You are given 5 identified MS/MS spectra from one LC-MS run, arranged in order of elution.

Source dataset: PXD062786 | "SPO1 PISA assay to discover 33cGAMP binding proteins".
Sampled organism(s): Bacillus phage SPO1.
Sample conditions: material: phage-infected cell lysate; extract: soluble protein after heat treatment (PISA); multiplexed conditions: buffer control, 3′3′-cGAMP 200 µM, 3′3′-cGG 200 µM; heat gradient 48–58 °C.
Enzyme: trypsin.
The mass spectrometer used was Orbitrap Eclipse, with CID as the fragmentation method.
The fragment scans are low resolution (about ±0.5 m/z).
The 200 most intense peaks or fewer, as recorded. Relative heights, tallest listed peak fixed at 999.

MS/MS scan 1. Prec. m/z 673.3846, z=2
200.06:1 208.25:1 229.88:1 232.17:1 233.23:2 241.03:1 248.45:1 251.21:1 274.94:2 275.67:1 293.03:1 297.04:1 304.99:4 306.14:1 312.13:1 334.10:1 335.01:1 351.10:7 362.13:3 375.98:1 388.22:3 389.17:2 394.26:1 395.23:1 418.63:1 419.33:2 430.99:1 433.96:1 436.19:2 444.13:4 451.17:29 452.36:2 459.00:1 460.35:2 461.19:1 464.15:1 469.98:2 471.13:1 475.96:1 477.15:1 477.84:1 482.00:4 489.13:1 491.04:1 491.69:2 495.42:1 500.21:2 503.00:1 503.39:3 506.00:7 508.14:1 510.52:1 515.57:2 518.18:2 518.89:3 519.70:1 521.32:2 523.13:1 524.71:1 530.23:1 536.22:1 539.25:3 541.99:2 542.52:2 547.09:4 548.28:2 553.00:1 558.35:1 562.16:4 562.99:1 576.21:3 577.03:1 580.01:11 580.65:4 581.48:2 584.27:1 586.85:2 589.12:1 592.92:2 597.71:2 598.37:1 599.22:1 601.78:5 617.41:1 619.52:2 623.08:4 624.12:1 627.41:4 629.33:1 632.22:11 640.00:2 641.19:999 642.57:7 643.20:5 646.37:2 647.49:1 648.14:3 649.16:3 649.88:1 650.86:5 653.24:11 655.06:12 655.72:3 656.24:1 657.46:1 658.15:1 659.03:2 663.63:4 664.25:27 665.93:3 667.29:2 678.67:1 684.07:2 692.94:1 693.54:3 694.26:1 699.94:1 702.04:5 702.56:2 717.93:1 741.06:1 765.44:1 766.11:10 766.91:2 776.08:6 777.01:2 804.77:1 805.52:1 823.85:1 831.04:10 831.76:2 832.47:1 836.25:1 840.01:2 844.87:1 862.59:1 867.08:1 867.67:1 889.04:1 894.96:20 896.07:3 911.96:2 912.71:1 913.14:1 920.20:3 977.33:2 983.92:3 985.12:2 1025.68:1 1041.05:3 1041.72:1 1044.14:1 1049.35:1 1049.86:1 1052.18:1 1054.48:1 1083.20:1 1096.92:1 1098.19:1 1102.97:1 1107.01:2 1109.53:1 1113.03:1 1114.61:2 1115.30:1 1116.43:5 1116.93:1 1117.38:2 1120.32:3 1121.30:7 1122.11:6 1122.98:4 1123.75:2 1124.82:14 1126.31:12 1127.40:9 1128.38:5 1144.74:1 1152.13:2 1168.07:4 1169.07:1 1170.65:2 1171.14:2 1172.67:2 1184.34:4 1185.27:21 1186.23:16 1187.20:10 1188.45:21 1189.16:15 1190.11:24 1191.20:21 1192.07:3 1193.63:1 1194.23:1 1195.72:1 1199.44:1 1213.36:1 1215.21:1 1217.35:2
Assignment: [TMTpro]-GGSM[Oxidation]IEK[TMTpro]
P(correct): 90%
Next best: none
Matched peaks: 451.17 -> y1 | 664.25 -> precursor-H2O++ | 452.36 -> y1 13C

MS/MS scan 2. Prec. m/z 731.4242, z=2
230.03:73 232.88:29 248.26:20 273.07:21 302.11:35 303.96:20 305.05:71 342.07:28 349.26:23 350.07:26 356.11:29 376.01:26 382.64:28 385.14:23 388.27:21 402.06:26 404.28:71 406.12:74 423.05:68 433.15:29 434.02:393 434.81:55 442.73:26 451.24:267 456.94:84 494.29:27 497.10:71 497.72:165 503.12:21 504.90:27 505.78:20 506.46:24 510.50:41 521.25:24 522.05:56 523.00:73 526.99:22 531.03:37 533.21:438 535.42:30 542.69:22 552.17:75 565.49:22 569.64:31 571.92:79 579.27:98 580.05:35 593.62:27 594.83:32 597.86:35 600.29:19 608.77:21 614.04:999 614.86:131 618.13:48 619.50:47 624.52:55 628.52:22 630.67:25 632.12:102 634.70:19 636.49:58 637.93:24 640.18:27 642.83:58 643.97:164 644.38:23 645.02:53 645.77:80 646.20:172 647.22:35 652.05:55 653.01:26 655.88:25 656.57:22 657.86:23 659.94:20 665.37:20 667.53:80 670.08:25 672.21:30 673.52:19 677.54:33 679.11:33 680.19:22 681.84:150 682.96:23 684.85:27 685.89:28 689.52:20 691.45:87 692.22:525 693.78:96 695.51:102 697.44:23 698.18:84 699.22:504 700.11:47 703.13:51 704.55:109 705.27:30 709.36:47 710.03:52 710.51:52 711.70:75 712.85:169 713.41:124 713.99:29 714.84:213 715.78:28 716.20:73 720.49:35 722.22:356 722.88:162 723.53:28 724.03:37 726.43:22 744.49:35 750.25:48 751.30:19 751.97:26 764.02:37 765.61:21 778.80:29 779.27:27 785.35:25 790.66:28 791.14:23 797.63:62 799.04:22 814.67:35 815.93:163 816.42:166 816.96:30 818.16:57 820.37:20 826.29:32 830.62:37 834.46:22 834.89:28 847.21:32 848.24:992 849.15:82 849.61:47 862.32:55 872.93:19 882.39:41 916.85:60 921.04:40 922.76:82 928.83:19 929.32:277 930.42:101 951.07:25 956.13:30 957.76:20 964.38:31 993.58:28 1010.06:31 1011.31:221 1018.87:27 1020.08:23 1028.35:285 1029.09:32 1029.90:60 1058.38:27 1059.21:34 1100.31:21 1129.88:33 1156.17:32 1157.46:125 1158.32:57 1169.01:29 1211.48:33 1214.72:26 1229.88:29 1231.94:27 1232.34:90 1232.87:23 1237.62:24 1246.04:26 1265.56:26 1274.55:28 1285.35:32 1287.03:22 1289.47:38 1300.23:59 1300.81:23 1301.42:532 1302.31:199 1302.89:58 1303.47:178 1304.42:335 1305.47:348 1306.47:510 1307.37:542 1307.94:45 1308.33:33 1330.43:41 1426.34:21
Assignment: [TMTpro]-EVLSDYK[TMTpro]
P(correct): 85%
Next best: none
Matched peaks: 614.04 -> y2 | 848.24 -> b5 | 533.21 -> b2 | 434.02 -> b1 | 722.22 -> precursor-H2O++ | 1028.35 -> y6 | 929.32 -> y5 | 451.24 -> y1 | 1011.31 -> b6 | 646.20 -> b3 | 816.42 -> y4 | 614.86 -> y2 13C | 930.42 -> y5 13C | 849.15 -> b5 13C | 406.12 -> a1 | 647.22 -> b3 13C | 433.15 -> y1-H2O

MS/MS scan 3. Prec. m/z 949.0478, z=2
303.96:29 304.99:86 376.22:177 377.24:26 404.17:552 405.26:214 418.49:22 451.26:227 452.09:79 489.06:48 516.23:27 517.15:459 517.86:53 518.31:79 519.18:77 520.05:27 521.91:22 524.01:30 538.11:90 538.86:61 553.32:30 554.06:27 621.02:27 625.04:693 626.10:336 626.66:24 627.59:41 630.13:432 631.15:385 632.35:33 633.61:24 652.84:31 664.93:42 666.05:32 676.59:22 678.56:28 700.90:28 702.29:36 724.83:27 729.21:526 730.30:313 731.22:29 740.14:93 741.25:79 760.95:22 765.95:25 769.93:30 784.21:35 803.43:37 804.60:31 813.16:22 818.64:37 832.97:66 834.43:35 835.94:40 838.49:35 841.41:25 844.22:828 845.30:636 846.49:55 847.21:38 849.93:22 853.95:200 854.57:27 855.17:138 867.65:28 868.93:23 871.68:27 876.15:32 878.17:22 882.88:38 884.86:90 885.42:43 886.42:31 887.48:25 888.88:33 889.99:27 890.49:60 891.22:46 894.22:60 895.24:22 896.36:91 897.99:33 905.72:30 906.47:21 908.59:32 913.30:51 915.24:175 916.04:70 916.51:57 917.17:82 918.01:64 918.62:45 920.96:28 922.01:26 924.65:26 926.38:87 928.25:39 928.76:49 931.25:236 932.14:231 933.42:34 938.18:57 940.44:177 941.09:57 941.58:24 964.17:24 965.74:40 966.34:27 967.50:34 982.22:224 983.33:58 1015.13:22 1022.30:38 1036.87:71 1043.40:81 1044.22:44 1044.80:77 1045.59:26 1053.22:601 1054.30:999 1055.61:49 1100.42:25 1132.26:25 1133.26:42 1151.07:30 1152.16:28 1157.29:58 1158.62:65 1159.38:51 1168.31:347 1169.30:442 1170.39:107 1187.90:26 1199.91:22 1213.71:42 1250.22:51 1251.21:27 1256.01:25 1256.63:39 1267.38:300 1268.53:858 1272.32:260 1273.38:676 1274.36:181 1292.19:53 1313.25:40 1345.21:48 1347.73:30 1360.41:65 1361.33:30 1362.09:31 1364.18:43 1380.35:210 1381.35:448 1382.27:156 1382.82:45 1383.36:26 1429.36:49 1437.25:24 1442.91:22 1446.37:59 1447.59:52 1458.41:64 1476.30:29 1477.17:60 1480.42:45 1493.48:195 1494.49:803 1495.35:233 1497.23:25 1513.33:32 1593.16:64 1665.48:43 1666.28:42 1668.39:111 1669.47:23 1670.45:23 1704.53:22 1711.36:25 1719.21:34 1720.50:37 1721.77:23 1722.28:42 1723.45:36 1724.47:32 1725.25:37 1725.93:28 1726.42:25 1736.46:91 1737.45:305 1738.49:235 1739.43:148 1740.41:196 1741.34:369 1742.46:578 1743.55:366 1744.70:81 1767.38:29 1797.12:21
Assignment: [TMTpro]-VIIVDAQNDSSK[TMTpro]
P(correct): 99%
Next best: none
Matched peaks: 844.22 -> b5 | 625.04 -> y3 | 1053.22 -> y7 | 404.17 -> b1 | 729.21 -> b4 | 517.15 -> b2 | 630.13 -> b3 | 1168.31 -> y8 | 626.10 -> y3 13C | 730.30 -> b4 13C | 1267.38 -> y9 | 1272.32 -> b9 | 982.22 -> y6 | 405.26 -> b1 13C | 1380.35 -> y10 | 1493.48 -> y11 | 915.24 -> b6 | 740.14 -> y4 | 538.11 -> y2 | 1043.40 -> b7 | 916.04 -> b6 13C | 983.33 -> y6 13C | 489.06 -> a2 | 1044.22 -> b7 13C | 964.17 -> y6-H2O

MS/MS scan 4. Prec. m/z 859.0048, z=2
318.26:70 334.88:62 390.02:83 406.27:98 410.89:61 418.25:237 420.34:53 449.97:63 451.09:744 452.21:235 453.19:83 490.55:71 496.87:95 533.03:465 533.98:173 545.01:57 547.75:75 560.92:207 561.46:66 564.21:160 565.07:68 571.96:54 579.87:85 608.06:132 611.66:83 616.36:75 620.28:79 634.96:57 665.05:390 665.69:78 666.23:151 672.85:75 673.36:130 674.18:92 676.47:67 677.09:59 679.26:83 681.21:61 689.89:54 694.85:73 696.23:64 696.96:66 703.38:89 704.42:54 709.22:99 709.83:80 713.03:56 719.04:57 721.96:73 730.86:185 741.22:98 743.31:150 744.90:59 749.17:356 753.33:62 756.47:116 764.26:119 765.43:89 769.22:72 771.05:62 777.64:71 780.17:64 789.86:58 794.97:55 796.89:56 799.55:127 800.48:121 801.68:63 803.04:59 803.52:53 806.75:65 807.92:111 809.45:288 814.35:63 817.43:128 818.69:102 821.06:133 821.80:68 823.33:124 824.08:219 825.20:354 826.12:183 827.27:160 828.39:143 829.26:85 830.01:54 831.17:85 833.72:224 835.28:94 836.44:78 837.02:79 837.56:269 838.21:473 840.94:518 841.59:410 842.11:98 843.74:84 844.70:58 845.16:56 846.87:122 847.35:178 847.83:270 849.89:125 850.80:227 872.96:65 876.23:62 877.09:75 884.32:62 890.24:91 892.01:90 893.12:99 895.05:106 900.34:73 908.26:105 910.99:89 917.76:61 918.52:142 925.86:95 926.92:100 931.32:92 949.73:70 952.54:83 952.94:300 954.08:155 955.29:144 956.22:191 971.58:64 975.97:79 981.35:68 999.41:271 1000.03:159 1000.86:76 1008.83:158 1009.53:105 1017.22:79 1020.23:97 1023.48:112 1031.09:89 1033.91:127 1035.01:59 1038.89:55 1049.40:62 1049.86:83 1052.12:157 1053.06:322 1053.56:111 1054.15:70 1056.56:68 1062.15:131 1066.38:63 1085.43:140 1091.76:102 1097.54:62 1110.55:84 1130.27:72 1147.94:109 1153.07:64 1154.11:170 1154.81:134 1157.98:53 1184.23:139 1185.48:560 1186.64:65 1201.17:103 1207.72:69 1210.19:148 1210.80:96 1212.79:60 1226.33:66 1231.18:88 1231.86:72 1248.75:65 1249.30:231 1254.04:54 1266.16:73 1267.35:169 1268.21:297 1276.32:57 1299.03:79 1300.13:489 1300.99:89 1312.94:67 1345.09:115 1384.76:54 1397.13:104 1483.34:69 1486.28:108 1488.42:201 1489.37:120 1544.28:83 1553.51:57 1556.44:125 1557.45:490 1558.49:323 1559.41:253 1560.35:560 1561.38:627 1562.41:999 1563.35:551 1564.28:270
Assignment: [TMTpro]-IDYQEVTLK[TMTpro]
P(correct): 90%
Next best: none
Matched peaks: 451.09 -> y1 | 533.03 -> b2 | 665.05 -> y3 | 418.25 -> b1 | 452.21 -> y1 13C | 533.98 -> b2 13C | 564.21 -> y2 | 849.89 -> precursor-H2O++ | 764.26 -> y4 | 390.02 -> a1 | 565.07 -> y2 13C | 696.23 -> b3

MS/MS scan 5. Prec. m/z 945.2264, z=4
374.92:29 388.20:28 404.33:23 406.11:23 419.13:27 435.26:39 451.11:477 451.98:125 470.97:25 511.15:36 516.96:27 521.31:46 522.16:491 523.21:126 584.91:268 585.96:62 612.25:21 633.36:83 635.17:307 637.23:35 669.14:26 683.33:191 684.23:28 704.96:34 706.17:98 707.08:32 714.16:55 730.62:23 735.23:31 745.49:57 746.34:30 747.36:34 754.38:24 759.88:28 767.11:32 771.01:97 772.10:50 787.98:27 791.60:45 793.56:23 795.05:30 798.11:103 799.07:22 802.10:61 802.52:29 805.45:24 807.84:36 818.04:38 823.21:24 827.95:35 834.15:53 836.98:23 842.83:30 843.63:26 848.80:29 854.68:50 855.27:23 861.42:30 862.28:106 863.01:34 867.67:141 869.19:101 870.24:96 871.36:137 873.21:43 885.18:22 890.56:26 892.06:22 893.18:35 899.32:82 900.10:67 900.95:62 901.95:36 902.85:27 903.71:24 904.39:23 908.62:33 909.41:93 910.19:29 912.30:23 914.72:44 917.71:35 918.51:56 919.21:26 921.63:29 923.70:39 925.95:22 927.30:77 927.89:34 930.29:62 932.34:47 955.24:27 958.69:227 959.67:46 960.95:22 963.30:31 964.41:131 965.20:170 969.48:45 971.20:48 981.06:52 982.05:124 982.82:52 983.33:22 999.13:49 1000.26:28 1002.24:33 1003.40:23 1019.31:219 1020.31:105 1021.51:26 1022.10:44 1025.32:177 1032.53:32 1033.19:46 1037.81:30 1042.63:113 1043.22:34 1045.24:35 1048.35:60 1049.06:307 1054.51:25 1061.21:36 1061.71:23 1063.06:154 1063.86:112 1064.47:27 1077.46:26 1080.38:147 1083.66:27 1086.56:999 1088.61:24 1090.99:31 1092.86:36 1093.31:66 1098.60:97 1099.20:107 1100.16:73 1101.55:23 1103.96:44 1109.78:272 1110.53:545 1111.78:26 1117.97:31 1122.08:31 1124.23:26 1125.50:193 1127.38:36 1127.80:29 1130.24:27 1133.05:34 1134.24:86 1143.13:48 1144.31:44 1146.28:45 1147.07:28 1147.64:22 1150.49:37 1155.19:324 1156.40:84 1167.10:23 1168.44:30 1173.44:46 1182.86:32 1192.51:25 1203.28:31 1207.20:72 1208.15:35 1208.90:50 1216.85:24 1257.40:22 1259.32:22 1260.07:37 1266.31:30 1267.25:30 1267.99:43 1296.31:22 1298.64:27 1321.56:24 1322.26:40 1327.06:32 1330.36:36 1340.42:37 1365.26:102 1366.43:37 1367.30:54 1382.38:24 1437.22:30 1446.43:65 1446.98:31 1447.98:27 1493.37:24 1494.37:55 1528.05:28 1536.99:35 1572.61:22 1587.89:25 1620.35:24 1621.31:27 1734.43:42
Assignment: [TMTpro]-ATDLEEGM[Oxidation]VVQTM[Oxidation]GYYAINDGGGSIYAIAK[TMTpro]
P(correct): 99%
Next best: none
Matched peaks: 522.16 -> y2 | 451.11 -> y1 | 1155.19 -> b18++ | 635.17 -> y3 | 1019.31 -> y17++ | 683.33 -> b10++ | 1063.06 -> b16++ | 871.36 -> b13++ | 964.41 -> y6-H2O | 523.21 -> y2 13C | 451.98 -> y1 13C | 869.19 -> y5 | 706.17 -> y4 | 1098.60 -> b17++ | 909.41 -> y15++ | 707.08 -> y4 13C | 963.30 -> b6